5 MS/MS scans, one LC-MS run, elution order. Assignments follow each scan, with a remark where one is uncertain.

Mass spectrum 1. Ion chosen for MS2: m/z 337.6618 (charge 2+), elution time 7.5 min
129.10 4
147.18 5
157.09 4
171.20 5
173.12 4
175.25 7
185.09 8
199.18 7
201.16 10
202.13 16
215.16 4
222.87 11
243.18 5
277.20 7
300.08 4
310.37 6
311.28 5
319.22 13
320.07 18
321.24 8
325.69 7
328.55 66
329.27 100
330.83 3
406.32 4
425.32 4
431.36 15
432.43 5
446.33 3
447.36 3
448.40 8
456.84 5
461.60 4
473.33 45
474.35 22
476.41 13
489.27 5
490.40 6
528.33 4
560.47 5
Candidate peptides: none found

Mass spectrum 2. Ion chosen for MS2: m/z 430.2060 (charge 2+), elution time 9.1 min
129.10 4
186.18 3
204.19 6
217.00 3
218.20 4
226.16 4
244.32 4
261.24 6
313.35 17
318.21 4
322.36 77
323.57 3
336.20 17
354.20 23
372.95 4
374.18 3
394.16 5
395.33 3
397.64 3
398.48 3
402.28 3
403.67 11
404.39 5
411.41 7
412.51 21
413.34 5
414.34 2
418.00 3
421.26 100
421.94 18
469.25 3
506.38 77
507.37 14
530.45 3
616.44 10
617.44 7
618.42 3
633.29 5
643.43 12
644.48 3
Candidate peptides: no peptide assigned

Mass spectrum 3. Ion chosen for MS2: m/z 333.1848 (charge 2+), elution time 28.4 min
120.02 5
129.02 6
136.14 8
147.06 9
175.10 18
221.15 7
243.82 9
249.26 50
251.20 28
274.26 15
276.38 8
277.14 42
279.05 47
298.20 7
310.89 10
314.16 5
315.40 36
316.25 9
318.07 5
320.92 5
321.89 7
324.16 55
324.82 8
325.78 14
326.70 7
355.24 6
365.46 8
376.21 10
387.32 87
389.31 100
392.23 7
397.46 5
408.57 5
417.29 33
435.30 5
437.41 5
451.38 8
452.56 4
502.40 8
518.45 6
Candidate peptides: unassigned

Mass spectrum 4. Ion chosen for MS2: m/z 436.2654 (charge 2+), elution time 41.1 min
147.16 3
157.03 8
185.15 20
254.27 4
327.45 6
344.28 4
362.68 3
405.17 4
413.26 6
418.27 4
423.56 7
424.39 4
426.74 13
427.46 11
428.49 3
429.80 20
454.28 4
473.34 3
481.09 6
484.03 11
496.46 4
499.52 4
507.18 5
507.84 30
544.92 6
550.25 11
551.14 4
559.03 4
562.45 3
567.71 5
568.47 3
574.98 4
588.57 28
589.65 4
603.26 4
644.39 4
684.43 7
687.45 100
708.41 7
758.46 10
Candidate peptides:
#1 LAVDNLVK (85%)
Matched peaks: y1 at 147.16; a2 at 157.03; b2 at 185.15; y6²⁺ at 344.28; prec-H2O²⁺ at 427.46; y4 at 473.34; y5 at 588.57; y5 13C at 589.65; y6 at 687.45; b7-NH3 at 708.41; y7 at 758.46

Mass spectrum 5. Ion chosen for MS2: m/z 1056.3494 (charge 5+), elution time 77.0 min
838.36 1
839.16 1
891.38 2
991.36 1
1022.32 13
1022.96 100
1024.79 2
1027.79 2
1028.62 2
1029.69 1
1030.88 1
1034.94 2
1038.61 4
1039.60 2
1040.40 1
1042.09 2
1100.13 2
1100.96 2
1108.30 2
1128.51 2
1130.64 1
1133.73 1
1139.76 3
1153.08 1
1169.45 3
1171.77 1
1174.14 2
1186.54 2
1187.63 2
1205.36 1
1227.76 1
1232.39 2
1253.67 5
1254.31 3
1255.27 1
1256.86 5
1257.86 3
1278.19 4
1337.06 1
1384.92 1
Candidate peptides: no confident match

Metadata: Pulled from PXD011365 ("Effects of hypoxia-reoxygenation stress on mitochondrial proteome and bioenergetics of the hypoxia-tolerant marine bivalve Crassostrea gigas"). Origin (species): Magallana gigas. Sample details: material: gill mitochondria. Proteolysis was carried out with trypsin. The technique used to fragment the peptides was CID. Fragments were measured at unit resolution, so match them within 0.5 m/z.